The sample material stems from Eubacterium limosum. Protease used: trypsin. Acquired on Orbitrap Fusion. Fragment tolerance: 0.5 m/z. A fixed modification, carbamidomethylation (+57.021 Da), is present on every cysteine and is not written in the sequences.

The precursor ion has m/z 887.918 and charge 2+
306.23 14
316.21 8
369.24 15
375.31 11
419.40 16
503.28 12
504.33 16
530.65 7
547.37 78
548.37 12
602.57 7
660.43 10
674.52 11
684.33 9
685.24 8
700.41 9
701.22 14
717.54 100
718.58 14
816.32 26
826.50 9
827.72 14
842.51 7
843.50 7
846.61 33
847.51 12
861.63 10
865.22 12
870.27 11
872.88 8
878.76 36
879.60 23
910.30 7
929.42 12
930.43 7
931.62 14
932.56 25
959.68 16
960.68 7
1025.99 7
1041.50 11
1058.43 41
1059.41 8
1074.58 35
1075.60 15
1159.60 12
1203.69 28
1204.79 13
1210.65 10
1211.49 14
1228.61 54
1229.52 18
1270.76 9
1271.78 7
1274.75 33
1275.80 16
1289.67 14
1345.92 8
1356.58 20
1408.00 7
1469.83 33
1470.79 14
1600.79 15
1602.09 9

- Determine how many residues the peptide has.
  Peptide length = 16 residues.

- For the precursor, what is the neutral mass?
  The value is 1773.821 Da, the product of (m/z − 1.00728) and 2.

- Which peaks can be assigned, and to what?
  306.23: y2, 419.40: y3, 547.37: y4, 548.37: y4 13C, 602.57: y10^2, 660.43: y5, 684.33: b7-17, 700.41: y6-17, 701.22: b7, 717.54: y6, 718.58: y6 13C, 816.32: b8, 846.61: y7, 847.51: y7 13C, 878.76: p-18^2, 929.42: b9, 930.43: b9 13C, 959.68: y8, 960.68: y8 13C, 1041.50: b10-17, 1058.43: b10, 1059.41: b10 13C, 1074.58: y9, 1075.60: y9 13C, 1203.69: y10, 1204.79: y10 13C, 1210.65: b12-18, 1211.49: b12-17, 1228.61: b12, 1229.52: b12 13C, 1274.75: y11, 1275.80: y11 13C, 1345.92: y12, 1356.58: b13, 1469.83: b14, 1470.79: b14 13C, 1600.79: b15

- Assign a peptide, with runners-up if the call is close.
  * NADEAAEDLEGLQIMR, 99%